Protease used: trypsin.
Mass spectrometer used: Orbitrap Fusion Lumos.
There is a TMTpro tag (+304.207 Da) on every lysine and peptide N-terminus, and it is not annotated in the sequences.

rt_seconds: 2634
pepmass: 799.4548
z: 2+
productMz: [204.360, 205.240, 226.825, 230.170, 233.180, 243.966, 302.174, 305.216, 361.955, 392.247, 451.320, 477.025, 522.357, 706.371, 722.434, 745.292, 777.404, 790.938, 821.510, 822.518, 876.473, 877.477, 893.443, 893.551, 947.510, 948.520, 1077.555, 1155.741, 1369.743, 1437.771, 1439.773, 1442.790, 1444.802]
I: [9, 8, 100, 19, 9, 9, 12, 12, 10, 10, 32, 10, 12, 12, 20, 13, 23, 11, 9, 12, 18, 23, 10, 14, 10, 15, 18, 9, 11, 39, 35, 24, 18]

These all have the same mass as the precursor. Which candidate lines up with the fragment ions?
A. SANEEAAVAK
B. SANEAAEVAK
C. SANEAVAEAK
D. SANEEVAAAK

(C)
Number of matched b and y ions: 4 for A, 6 for B, 9 for C and 4 for D.

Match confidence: 99%
Marked peaks: 305.216 -> intact tag, 392.247 -> b1, 451.320 -> y1, 522.357 -> y2, 706.371 -> b4, 722.434 -> y4, 777.404 -> b5, 790.938 -> precursor-NH3²⁺, 821.510 -> y5, 876.473 -> b6, 947.510 -> b7